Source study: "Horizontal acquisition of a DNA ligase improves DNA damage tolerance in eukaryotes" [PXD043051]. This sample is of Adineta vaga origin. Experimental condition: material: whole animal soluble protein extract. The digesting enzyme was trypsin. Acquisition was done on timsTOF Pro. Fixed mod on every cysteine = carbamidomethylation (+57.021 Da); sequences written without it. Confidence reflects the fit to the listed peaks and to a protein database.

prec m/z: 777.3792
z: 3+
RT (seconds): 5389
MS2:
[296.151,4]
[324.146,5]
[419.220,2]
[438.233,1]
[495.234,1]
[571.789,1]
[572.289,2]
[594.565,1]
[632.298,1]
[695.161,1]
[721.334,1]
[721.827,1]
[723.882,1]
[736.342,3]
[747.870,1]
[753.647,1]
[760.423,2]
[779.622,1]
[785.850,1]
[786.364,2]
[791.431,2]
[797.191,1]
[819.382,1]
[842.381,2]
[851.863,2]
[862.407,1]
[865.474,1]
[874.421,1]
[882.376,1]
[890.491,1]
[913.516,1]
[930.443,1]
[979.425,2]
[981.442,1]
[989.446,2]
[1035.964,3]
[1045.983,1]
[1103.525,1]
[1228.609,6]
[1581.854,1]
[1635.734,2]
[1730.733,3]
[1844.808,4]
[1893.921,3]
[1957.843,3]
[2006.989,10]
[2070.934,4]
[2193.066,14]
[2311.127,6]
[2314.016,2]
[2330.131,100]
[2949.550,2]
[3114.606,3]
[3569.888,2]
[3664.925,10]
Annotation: 760.423 y6, 1228.609 y10, 1893.921 y15, 2006.989 y16 +L, 2193.066 y17 +W, 324.146 b2 +HW, 842.381 b6, 989.446 b7 +F, 495.234 b7^2, 721.334 b11^2, 785.850 b12^2 +E, 1730.733 b13 +C, 1957.843 b15 +LN, 979.425 b15^2, 2070.934 b16 +L, 1035.964 b16^2, 419.220 b3-H2O, 296.151 a2, 2330.131 p
Proposed sequence: HWLFEEFLSHDECLNLIK
Probability correct: 80%
Competing matches: HWLFEEFLSHDECINLIK (15%)
The sequence fits with Ile and with Leu.